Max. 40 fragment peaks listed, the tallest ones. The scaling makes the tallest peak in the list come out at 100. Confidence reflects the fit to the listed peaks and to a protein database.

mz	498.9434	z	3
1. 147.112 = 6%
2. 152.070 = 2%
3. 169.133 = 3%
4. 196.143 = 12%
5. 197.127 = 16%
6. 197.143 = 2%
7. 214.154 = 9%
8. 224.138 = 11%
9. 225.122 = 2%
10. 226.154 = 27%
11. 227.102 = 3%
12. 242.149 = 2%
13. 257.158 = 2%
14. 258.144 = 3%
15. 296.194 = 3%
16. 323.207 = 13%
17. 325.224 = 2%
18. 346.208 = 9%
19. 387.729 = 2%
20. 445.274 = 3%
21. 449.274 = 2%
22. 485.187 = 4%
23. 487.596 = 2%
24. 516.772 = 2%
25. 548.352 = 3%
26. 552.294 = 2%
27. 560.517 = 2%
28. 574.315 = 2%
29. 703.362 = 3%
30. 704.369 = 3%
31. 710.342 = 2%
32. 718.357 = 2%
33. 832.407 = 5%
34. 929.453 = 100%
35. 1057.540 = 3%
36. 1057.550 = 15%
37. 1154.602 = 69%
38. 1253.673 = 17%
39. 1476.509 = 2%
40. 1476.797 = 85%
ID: QIVPKPEEEVAQK
Certainty: 0.99
Modifications: none | Calculated monoisotopic mass: 1493.8090 Da | Precursor error: -0.4 ppm | Share of listed intensity explained: 73% | Organism: Homo sapiens | Observed mass: 1493.808 Da | Peptide ends: one end was not made by the enzyme | Residues whose order the peaks leave open: Q1-I2, A11-Q12
Marked peaks:
147.112 y1+
346.208 y3+
445.274 y4+
574.315 y5+
703.362 y6+
832.407 y7+
929.453 y8+
1057.550 y9+
1154.602 y10+
1253.673 y11+
242.149 b2+
257.158 y2-H2O+
258.144 y2-NH3+
224.138 b2-H2O+
225.122 b2-NH3+
323.207 b3-H2O+
548.352 b5-H2O+
387.729 b7-H2O++
516.772 b9-H2O++
214.154 a2+
169.133 int VP-CO
197.127 int VP
226.154 int PK
227.102 int PE
325.224 int VPK
485.187 int PEEE

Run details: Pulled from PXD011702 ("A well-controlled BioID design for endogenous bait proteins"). The sample was obtained from Homo sapiens. The protein sample was treated with trypsin for digestion. The measurements were made on Q Exactive. Charge deconvolution was applied to those fragments whose charge was readable.